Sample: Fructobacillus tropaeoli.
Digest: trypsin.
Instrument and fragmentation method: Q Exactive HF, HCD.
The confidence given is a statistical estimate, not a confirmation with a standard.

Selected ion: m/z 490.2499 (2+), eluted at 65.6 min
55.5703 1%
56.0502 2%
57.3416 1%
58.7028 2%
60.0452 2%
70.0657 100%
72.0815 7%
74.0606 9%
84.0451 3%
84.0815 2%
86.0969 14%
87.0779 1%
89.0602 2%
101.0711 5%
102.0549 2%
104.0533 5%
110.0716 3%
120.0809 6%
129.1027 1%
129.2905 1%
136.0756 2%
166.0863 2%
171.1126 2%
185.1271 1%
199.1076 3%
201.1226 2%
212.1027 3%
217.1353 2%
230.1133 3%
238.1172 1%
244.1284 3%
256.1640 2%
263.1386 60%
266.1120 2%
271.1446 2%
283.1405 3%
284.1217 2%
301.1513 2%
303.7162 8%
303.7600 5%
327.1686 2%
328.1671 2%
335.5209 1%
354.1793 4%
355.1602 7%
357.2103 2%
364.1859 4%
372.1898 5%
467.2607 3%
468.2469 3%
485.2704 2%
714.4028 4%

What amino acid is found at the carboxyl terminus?
Phenylalanine, i.e. F.

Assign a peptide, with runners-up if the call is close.
1. QTAALMTPF [near certain]

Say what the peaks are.
70.0657 -> immonium P; 74.0606 -> immonium T; 84.0451 -> immonium Q-NH3; 86.0969 -> immonium L/I; 101.0711 -> a1; 104.0533 -> immonium M; 120.0809 -> immonium F; 166.0863 -> y1; 171.1126 -> TP-CO internal; 185.1271 -> AL internal; 199.1076 -> TP internal; 212.1027 -> b2-H2O; 230.1133 -> b2; 244.1284 -> TAA internal; 256.1640 -> AAL internal; 263.1386 -> y2; 283.1405 -> b3-H2O; 284.1217 -> b3-NH3; 301.1513 -> b3; 354.1793 -> b4-H2O; 355.1602 -> b4-NH3; 357.2103 -> TAAL internal; 364.1859 -> y3; 372.1898 -> b4; 467.2607 -> b5-H2O; 468.2469 -> b5-NH3; 485.2704 -> b5

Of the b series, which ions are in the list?
b2, b3, b4 and b5.

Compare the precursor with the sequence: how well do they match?
Calculation gives m/z 490.2495, hence an error of +0.8 ppm.